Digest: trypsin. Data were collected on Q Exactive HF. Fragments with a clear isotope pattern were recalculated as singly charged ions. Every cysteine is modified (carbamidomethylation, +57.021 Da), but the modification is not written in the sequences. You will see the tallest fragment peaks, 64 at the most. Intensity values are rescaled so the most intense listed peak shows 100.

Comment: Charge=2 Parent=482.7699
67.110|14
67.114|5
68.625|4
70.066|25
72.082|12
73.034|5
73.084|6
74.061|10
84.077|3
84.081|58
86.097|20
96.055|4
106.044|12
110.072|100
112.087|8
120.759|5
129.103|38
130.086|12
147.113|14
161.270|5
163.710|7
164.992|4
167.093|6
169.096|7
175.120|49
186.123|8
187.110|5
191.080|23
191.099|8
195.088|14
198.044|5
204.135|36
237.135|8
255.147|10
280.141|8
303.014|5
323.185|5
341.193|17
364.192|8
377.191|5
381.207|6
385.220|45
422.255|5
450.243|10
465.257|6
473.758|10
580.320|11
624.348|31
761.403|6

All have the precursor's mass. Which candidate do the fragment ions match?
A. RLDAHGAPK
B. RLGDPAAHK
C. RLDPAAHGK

Best fit: C

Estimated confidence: highly likely, 95%
Annotated peaks:
  110.072 H immonium
  84.081 K-NH3 immonium
  385.220 b3
  129.103 y1-H2O
  204.135 y2
  624.348 b6
  70.066 P immonium
  86.097 L/I immonium
  341.193 y3
  147.113 y1
  195.088 internal HG
  130.086 y1-NH3
  580.320 y6
  186.123 y2-H2O
  280.141 internal AAH
  112.087 R-NH3 immonium
  169.096 internal PA
  167.093 internal HG-CO
  761.403 b7
  381.207 b7++
  377.191 internal PAAH
  187.110 y2-NH3
  323.185 y3-H2O